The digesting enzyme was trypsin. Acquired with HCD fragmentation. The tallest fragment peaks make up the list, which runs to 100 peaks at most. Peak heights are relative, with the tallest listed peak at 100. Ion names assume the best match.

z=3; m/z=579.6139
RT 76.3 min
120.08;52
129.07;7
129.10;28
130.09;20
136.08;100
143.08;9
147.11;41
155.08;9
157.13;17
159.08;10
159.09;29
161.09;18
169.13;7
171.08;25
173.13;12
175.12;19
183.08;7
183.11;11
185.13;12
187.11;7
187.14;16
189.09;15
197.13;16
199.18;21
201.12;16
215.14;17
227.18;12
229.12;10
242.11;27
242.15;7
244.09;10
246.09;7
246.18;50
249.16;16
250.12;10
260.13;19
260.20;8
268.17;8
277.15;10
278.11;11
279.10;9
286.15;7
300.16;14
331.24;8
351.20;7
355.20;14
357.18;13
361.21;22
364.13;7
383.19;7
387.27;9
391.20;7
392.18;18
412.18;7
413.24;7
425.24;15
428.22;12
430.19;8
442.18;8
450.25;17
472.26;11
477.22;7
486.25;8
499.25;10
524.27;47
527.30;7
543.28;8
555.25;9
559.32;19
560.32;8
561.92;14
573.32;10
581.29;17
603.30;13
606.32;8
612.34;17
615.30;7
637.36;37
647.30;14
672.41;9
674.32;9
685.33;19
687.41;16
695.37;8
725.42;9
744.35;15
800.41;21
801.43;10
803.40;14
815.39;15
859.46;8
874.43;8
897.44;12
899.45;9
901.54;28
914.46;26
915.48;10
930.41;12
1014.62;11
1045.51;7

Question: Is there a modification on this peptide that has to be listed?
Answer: No, none.

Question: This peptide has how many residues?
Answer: A total of 15 residues.

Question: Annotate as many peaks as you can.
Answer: {"y1-H2O": 129.10, "y1-NH3": 130.09, "Imm-Y": 136.08, "y1": 147.11, "a2": 161.09, "b2-H2O": 171.08, "b2": 189.09, "b3-H2O": 242.11, "y2": 246.18, "b3": 260.13, "b4-H2O": 355.20, "y3": 361.21, "int. NYL": 391.20, "int. LYD": 392.18, "y4": 524.27, "b6-H2O": 543.28, "int. YLYD": 555.25, "y5": 637.36, "b7-H2O": 674.32, "y7-NH3": 897.44, "y7": 914.46, "y8": 1045.51}

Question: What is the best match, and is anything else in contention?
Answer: TSAITSMMNYLYDVK
ID confidence: very strong, 99%

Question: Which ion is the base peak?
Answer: At m/z 136.08: Imm-Y, corresponding to the immonium ion of tyrosine.

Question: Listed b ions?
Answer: b2 and b3.